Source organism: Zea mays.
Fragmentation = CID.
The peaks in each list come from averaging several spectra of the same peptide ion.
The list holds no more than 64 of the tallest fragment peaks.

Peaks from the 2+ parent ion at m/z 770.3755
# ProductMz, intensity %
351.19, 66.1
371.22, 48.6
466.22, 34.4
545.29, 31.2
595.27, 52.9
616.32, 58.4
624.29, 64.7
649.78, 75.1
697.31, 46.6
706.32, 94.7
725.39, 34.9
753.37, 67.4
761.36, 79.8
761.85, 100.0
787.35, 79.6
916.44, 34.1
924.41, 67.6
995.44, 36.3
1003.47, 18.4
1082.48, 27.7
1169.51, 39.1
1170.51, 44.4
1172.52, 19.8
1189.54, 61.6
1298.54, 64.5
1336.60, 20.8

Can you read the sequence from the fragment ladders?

The 2+ precursor ion, m/z 770.3755, has neutral mass 1538.736 Da.

From a start of water plus a proton (19.018), the y ions read from the C-terminal end:
y 351.19: +332.17 = a gap, not read here
y 466.22: +115.03 = D
y 624.29: +158.07 = perhaps A + S, or G + T (order unknown)
y 787.35: +163.06 = Y
y 924.41: +137.06 = H
y 995.44: +71.03 = A
y 1082.48: +87.04 = S
y 1169.51: +87.03 = S
y 1298.54: +129.03 = E
Last y ion to whole peptide (MH+): 241.20 = a gap, not read here

b series from the N-terminal end, starting value H+ (1.007):
b 371.22: +370.21 = a gap, not read here
b 545.29: +174.07 = tentatively S + S
b 616.32: +71.03 = A
b 753.37: +137.05 = H
b 916.44: +163.07 = Y
b 1003.47: +87.03 = S
b 1189.54: +186.07 = perhaps W, or A + D, or E + G (order unknown)
b 1336.60: +147.06 = F
Difference between MH+ less water and the last b ion: 185.13 = perhaps G + K (order unknown)

b 1003.47 plus y 466.22 differs from the neutral mass plus two protons by 71.06 = A

Sequence with mass gaps: <241.20>ESSAHYSADF<185.13>.

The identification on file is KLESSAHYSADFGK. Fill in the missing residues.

KL weighs 241.179, for the gap of 241.20.
GK weighs 185.116, for the gap of 185.13.
The whole peptide comes to 1538.737 Da, against 1538.736 measured.

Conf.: 99%
Annotation: 351.19 is y3+ | 371.22 is b3+ | 466.22 is y4+ | 545.29 is b5+ | 595.27 is b11++ | 616.32 is b6+ | 624.29 is y6+ | 649.78 is y12++ | 697.31 is b13++ | 706.32 is y13++ | 725.39 is a7+ | 753.37 is b7+ | 761.36 is p-H2O++ | 761.85 is p-NH3++ | 787.35 is y7+ | 916.44 is b8+ | 924.41 is y8+ | 995.44 is y9+ | 1003.47 is b9+ | 1082.48 is y10+ | 1169.51 is y11+ | 1170.51 is y11+ M+1 | 1172.52 is b11-NH3+ | 1189.54 is b11+ | 1298.54 is y12+ | 1336.60 is b12+